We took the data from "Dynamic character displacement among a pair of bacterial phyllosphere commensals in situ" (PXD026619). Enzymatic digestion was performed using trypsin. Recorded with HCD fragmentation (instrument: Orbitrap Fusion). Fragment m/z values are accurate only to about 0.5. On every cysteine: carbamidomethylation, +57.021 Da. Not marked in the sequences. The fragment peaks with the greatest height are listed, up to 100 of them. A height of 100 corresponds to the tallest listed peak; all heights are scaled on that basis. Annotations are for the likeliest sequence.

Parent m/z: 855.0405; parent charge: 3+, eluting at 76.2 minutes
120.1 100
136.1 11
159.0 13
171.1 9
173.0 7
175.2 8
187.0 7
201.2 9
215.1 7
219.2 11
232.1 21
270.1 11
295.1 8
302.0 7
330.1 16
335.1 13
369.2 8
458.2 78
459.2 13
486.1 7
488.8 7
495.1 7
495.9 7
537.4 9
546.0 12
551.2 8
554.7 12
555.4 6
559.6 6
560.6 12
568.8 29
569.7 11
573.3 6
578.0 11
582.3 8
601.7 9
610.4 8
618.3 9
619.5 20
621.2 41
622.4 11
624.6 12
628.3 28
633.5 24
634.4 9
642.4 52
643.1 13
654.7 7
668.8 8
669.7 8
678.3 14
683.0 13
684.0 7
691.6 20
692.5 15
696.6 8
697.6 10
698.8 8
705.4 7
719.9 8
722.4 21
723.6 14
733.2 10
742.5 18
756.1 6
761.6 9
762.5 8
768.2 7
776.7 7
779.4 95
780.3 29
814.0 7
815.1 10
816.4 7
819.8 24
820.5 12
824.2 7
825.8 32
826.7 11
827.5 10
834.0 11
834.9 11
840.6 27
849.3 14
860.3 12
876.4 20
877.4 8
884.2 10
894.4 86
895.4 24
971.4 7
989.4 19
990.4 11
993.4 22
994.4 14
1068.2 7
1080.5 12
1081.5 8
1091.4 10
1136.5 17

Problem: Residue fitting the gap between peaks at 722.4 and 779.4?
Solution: It works out to 57.0, which fits glycine (G) (residue mass 57.0).

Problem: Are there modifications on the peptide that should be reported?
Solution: No modification to report.

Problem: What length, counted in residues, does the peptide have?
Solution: 22 residues long.

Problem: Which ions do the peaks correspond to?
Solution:
- 175.2: y1 +R
- 232.1: y2 +G
- 458.2: y4 +PE
- 621.2: y5 +Y
- 722.4: y6 +T
- 779.4: y7 +G
- 894.4: y8 +D
- 993.4: y9 +V
- 1080.5: y10 +S
- 989.4: b8
- 1136.5: b9 +F
- 568.8: b9(2+)
- 642.4: b10(2+) +F
- 742.5: b12(2+) +VT
- 215.1: y2-NH3
- 876.4: y8-H2O
- 582.3: y11-H2O(2+)
- 971.4: b8-H2O
- 683.0: b11-H2O(2+)
- 849.3: p-H2O(3+)
- 120.1: imm F
- 136.1: imm Y
- 459.2: y4 isotope
- 780.3: y7 isotope
- 895.4: y8 isotope
- 990.4: b8 isotope
- 994.4: y9 isotope
- 1081.5: y10 isotope

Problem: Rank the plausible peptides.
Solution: ESQDHNYDFFVTSVDGTYPEGR
ID confidence: 99%

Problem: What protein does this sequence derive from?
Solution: Catalase (HKX05_01145, A0A7Y7QY17, Sphingomonas sanguinis), residues 220 to 241; the same sequence is also encoded elsewhere (other genes: 1).

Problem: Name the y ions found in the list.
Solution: y1, y2, y4, y5, y6, y7, y8, y9 and y10.

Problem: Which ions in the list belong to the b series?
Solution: b8, b9, b10 and b12.